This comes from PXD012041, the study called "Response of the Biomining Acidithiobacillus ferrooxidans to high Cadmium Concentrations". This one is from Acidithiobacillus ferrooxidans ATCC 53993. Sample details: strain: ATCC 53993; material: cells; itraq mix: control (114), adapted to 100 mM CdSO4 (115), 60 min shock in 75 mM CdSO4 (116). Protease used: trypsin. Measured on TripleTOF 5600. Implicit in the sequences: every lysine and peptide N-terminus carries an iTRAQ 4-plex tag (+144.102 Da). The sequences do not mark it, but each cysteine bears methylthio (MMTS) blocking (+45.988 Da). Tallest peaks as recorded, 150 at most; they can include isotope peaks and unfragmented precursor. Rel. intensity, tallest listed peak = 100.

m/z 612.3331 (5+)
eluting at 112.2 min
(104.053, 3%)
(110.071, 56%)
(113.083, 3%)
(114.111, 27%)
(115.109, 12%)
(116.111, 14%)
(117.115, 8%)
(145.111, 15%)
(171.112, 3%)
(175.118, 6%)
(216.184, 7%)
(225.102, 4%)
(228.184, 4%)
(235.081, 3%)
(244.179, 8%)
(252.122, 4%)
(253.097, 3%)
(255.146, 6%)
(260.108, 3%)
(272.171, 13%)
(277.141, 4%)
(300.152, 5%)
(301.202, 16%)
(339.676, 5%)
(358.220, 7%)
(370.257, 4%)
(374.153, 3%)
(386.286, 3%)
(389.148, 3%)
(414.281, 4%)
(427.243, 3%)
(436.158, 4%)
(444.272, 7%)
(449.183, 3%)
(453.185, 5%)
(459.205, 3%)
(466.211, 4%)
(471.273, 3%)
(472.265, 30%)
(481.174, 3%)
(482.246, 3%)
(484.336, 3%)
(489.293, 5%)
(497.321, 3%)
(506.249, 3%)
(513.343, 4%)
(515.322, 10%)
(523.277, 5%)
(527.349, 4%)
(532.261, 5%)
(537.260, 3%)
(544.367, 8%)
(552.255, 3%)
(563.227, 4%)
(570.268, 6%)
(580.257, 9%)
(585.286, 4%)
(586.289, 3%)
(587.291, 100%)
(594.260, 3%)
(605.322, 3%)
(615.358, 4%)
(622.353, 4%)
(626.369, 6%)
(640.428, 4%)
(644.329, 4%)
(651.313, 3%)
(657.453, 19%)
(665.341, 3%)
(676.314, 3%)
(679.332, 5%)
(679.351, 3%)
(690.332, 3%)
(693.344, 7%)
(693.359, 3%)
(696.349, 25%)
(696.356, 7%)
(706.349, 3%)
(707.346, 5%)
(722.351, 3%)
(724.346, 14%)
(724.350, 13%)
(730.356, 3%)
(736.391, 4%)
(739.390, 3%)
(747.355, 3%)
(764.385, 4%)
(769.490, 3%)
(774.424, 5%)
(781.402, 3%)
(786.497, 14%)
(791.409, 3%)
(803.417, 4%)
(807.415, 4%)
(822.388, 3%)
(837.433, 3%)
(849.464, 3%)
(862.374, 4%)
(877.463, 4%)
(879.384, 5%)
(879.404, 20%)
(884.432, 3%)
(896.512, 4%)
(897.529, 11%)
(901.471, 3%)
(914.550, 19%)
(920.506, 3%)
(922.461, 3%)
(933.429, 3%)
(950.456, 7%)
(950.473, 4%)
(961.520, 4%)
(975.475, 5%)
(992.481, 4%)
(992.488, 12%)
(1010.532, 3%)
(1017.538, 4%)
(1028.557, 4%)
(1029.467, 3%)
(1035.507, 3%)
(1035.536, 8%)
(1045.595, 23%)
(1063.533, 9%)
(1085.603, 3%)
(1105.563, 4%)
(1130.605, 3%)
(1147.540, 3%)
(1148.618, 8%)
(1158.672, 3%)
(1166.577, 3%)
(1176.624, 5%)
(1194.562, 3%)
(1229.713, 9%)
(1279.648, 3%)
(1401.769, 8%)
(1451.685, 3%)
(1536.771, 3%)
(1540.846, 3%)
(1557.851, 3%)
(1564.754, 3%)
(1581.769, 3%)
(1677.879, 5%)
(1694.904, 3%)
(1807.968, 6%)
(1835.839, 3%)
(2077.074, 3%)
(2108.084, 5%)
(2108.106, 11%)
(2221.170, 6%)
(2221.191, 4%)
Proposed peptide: VGGNDHLLGELNHRGDALMQELKPR
Probability correct: 99%
Mods: only the fixed ones; Formula: C125[13C]6H217N41[15N]2O39S; Theoretical neutral mass: 3056.6182 Da; Matched intensity: 56%; Bonds covered: 21 of 24; Protein's organism: Acidithiobacillus ferrooxidans
Marked peaks: 175.118 y1, 272.171 y2, 544.367 y3, 657.453 y4, 786.497 y5, 914.550 y6, 1045.595 y7, 1158.672 y8, 1229.713 y9, 615.358 y9(2+), 1401.769 y11, 1557.851 y12, 1694.904 y13, 961.520 y15(2+), 2108.106 y17, 2221.191 y18, 244.179 b1, 301.202 b2, 358.220 b3, 472.265 b4, 587.291 b5, 724.350 b6, 837.433 b7, 950.473 b17(2+), 255.146 y2-NH3, 527.349 y3-NH3, 640.428 y4-NH3, 897.529 y6-NH3, 1028.557 y7-NH3, 1540.846 y12-NH3, 1677.879 y13-NH3, 1017.538 y16-NH3(2+), 570.268 b5-NH3, 706.349 b6-H2O, 1063.533 b19-H2O(2+), 216.184 a1, 696.356 a6, 171.112 int LG, 260.108 int MQ, 300.152 int LGE, 370.257 int KP, 386.286 int LK, 389.148 int MQE, 466.211 int HRGD, 104.053 imm(M), 110.071 imm(H), 145.111 cleaved tag, 114.111 reporter, 115.109 reporter, 116.111 reporter, 117.115 reporter